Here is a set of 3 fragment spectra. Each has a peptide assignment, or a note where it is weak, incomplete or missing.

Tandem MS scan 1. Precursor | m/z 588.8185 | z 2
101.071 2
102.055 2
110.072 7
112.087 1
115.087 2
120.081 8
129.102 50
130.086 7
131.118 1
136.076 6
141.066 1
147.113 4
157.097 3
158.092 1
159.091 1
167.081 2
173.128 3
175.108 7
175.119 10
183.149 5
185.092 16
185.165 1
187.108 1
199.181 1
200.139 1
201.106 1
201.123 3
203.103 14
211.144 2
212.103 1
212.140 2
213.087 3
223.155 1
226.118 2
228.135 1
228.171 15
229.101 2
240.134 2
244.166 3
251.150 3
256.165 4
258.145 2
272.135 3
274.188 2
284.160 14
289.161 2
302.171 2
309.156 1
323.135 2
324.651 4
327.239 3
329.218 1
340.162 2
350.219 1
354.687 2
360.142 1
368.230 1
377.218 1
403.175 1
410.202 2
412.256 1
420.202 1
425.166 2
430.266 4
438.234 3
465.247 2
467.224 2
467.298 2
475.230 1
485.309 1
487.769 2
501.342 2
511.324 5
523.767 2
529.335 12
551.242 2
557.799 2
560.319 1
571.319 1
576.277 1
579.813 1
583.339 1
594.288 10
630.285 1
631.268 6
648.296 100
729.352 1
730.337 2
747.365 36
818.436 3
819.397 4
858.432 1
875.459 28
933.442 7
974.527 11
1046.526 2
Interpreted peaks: y1 175.119; y2 289.161; y3 420.202; y4 551.242; y5 648.296; y5++ 324.651; y6 747.365; y7 875.459; y7++ 438.234; y8 974.527; y8++ 487.769; b2 203.103; b3 302.171; b4 430.266; b5 529.335; y1-NH3 158.092; y2-NH3 272.135; y3-NH3 403.175; y5-NH3 631.268; y6-NH3 730.337; y7-NH3 858.432; b2-H2O 185.092; b3-H2O 284.160; b4-H2O 412.256; b5-H2O 511.324; b5-H2O++ 256.165; a2 175.108; a5 501.342; p-H2O++ 579.813; int(TV-CO) 173.128; int(PM-CO) 201.106; int(TV) 201.123; int(VK) 228.171; int(PM) 229.101; int(VKV) 327.239; int(TVK) 329.218; int(PMM) 360.142; immonium R-NH3 112.087
Peptide: TTVKVPMMNR
Conf.: 99%
Elemental formula: C49H89N15O14S2; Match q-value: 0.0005

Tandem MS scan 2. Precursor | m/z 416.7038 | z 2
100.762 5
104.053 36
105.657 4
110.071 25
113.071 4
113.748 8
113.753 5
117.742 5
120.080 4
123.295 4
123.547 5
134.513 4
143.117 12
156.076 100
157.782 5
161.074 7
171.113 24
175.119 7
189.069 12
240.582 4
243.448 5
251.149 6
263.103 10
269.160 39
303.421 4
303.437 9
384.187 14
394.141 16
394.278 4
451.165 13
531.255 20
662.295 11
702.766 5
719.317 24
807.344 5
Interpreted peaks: y1 156.076; y2 269.160; y3 384.187; y4 531.255; y5 662.295; y6 719.317; b2 171.113; y2-H2O 251.149; a2 143.117; int(GM-CO) 161.074; int(GM) 189.069; int(FD) 263.103; int(MFD) 394.141; int(GMFD) 451.165; immonium M 104.053; immonium H 110.071; immonium F 120.080
Peptide: LGMFDLH
Conf.: 99%
Elemental formula: C38H57N9O10S; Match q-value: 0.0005

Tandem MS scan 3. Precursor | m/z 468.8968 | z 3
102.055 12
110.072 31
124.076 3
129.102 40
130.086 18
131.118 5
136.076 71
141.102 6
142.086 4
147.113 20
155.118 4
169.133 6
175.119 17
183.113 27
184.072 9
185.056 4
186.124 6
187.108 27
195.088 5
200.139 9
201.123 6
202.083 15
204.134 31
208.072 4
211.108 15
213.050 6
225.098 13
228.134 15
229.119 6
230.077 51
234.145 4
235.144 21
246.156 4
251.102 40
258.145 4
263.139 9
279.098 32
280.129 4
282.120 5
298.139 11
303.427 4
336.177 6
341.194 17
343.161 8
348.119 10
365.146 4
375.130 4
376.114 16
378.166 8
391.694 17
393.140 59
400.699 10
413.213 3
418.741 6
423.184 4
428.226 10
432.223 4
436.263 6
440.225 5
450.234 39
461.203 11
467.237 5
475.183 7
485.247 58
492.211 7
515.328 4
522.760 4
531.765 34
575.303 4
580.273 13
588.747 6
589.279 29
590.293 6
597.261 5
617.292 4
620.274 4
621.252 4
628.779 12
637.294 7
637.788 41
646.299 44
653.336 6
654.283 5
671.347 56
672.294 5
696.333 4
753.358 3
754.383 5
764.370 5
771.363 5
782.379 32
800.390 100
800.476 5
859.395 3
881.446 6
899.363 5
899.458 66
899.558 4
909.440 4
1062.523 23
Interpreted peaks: y1 147.113; y2 204.134; y3 341.194; y4 428.226; y5 485.247; y6 671.347; y6++ 336.177; y7 800.390; y7++ 400.699; y8 899.458; y8++ 450.234; y9 1062.523; y9++ 531.765; y10++ 589.279; y11++ 646.299; b2 228.134; b3 343.161; y1-H2O 129.102; y1-NH3 130.086; y2-H2O 186.124; y2-NH3 187.108; y5-H2O 467.237; y6-H2O 653.336; y7-H2O 782.379; y7-H2O++ 391.694; y8-H2O 881.446; y9-H2O++ 522.760; y10-H2O++ 580.273; y11-H2O++ 637.294; y11-NH3++ 637.788; b2-NH3 211.108; a2 200.139; int(HG) 195.088; int(VE-CO) 201.123; int(ND-CO) 202.083; int(SH) 225.098; int(VE) 229.119; int(ND) 230.077; int(YV-CO) 235.144; int(DY-CO) 251.102; int(YV) 263.139; int(DY) 279.098; int(GSH) 282.120; int(DYV) 378.166; int(NDY) 393.140; int(NDYV) 492.211; immonium E 102.055; immonium H 110.072; immonium Y 136.076
Peptide: INDYVEK(+58.01)GSHGK
Conf.: 75%

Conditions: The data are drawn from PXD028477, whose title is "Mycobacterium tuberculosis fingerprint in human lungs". Organisms in this study: Homo sapiens and Mycobacterium tuberculosis H37Rv. Experimental condition: material: exhaled breath condensate; extract: total protein, trypsin digest. Proteolysis: trypsin. MS/MS acquired on Q Exactive HF-X.